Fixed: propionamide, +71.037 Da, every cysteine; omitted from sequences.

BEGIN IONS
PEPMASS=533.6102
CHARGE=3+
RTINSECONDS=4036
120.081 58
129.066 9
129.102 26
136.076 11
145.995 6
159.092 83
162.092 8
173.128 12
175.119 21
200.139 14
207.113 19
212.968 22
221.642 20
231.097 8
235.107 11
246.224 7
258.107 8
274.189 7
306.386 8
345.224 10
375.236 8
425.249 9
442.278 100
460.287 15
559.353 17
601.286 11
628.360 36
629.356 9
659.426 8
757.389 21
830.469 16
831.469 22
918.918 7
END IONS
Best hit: QLETELGAEWPGLR
P(correct): 0.90
Molecular formula: C71H111N19O23 | Calculated monoisotopic mass: 1597.8100 Da | Cleavages seen: 6 of 13 | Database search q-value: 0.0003 | Source protein: Sepiapterin reductase (SPR, Q17QK8) | Measured neutral mass: 1597.809 Da | Order not fixed by the main ion series: Q1-E5, L6-A8, G12-L13
Labelled peaks: 129.066 int. GA, 159.092 imm. W, 175.119 y1, 221.642 y4^2+, 231.097 int. ET, 258.107 int. GAE, 345.224 y3, 425.249 y4-17, 442.278 y4, 601.286 b5, 628.360 y5, 757.389 y6

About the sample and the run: The sample was taken from Bos taurus. Enzymatic digestion was performed using trypsin. The measurements were made on Q Exactive HF.